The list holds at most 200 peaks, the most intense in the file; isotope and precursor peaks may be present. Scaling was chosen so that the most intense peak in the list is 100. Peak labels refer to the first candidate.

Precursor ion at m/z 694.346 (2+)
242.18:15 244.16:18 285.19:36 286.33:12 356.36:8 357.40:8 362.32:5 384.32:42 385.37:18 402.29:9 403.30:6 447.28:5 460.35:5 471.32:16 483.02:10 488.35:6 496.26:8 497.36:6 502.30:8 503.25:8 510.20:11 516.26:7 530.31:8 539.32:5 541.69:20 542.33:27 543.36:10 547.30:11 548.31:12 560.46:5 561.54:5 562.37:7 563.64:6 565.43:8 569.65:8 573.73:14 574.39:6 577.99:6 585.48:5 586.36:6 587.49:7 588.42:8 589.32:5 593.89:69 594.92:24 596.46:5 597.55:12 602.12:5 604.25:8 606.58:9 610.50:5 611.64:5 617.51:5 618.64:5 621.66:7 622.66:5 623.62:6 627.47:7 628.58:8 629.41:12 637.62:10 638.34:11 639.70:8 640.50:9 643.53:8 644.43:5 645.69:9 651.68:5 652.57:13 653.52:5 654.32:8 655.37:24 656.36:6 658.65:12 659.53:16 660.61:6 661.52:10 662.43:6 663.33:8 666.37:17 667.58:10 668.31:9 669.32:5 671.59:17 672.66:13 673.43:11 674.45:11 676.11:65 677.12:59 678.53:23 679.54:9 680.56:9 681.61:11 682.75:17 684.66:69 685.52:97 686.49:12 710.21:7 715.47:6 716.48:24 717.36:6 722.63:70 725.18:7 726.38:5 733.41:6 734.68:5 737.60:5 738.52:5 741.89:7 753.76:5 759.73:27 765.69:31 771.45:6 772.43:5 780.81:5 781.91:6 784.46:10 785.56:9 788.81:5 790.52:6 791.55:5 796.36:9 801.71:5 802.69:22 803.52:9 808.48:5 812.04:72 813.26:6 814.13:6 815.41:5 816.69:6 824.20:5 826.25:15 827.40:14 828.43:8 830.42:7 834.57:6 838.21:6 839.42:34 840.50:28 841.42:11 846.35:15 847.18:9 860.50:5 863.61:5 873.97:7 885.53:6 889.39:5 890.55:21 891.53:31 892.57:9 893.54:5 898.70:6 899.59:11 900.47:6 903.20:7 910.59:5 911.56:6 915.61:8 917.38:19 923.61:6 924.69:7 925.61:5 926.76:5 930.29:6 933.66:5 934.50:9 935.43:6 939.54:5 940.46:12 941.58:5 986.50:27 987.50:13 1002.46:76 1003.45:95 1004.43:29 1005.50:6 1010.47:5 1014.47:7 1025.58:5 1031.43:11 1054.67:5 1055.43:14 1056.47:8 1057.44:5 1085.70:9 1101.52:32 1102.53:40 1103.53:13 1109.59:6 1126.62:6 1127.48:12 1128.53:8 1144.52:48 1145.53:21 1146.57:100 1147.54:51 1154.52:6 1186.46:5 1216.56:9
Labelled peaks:
mz,ion
244.16,y2 +PK
471.32,y4 +NI
542.33,y5 +A
655.37,y6 +I
784.46,y7 +E
899.59,y8 +D
986.50,y9 +S
1146.57,y10 +C(cam)
573.73,y10++
242.18,b2 +LQ
402.29,b3 +C(cam)
604.25,b5 +SD
846.35,b7 +EI
917.38,b8 +A
1031.43,b9 +N
1144.52,b10 +I
1127.48,b10-NH3
685.52,parent-H2O++
543.36,y5 M+1
656.36,y6 M+1
847.18,b7 M+1
987.50,y9 M+1
1145.53,b10 M+1
1147.54,y10 M+1
Possible identities:
* LQC(cam)SDEIANIPK 99%
Modifications: carbamidomethylation on C3
Chemical formula: C58H98N16O21S
Calculated monoisotopic mass: 1386.6813 Da
Matched intensity: 21%
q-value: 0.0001
Protein match: Uncharacterized protein (A0A8W8IP63)
Position in protein: 1230-1241
Taxon: Magallana gigas
Order not shown by the fragments: L1-Q2, P11-K12

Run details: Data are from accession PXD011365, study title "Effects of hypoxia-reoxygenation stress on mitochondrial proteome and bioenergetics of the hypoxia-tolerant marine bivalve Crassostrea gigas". Derived from Magallana gigas. Experimental condition: material: gill mitochondria; extract: phosphoprotein-enriched mitochondrial proteins. The protein sample was treated with trypsin for digestion. Fragment masses are of low resolution, good to about 0.5 m/z.